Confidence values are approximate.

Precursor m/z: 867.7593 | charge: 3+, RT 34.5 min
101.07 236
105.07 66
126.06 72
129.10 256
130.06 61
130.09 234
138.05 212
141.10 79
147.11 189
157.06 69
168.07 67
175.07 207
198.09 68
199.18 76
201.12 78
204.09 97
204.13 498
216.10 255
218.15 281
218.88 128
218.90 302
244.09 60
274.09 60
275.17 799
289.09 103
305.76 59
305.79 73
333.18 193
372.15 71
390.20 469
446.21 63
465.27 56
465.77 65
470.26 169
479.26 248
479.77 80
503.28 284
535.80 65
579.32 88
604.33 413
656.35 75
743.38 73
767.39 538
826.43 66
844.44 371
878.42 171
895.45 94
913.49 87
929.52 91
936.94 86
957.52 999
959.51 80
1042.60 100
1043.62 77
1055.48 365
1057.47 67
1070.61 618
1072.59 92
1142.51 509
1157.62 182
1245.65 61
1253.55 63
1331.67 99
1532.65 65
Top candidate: GMTRPLSTLISSSQSC[Carbamidomethyl]QYTLD[Carbamidomethyl]AK
How sure: 0.70
Close rivals: something else (prob. 0.30)
Annotation:
101.07  imm. Q
129.10  y(1)-H2O
130.09  y(1)-NH3
147.11  y(1)
157.06  internal-SS-H2O
175.07  internal-SS
198.09  internal-SQ-H2O
201.12  y(2)-NH3
216.10  internal-SQ
218.15  y(2)
244.09  internal-D[Carbamidomethyl]A
289.09  internal-C[Carbamidomethyl]Q
390.20  y(3)
446.21  b(4)
470.26  b(9)-H2O^2
479.26  b(9)^2
503.28  y(4)
535.80  b(10)^2
579.32  b(11)^2
604.33  y(5)
656.35  b(6)
743.38  b(7)
767.39  y(6)
826.43  b(8)-H2O
844.44  b(8)
878.42  y(7)-NH3
895.45  y(7)
929.52  a(9)
957.52  b(9)
1042.60  a(10)
1055.48  y(8)
1070.61  b(10)
1142.51  y(9)
1157.62  b(11)
1253.55  y(10)-NH3

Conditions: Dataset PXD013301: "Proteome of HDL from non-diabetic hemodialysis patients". The material is from Homo sapiens. Experimental condition: material: HDL from plasma; clinical group: hemodialysis, non-diabetic. The proteins were cleaved with trypsin. The data come from Q Exactive.